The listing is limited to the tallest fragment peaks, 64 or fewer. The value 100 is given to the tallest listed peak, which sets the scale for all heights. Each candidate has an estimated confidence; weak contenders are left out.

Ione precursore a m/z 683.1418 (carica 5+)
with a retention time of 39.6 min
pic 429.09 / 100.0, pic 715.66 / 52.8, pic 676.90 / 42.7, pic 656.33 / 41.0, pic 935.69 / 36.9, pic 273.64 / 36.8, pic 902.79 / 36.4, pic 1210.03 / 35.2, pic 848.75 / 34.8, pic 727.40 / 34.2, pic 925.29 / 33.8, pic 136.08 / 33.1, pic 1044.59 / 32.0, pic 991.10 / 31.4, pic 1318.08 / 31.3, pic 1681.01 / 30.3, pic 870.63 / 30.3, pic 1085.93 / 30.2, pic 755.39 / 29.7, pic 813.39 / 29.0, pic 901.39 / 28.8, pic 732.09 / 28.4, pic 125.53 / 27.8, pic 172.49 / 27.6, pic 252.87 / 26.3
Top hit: RAIEEGVAYLDAHEAVEDAEAGASAVFSVLGHK (tentative)
Identified fragments:
y10	1044.59
b6	656.33
b15 2+	813.39
imm. Y	136.08

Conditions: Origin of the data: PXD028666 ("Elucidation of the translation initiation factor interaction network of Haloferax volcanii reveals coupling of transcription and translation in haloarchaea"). Source species: Haloferax volcanii. Conditions of this sample: material: cytoplasmic extract, nickel affinity eluate; extract: His6-tag co-affinity isolation, tryptic digest. Proteolysis was carried out with trypsin. Acquisition details: instrument LTQ Orbitrap Velos, fragmentation HCD.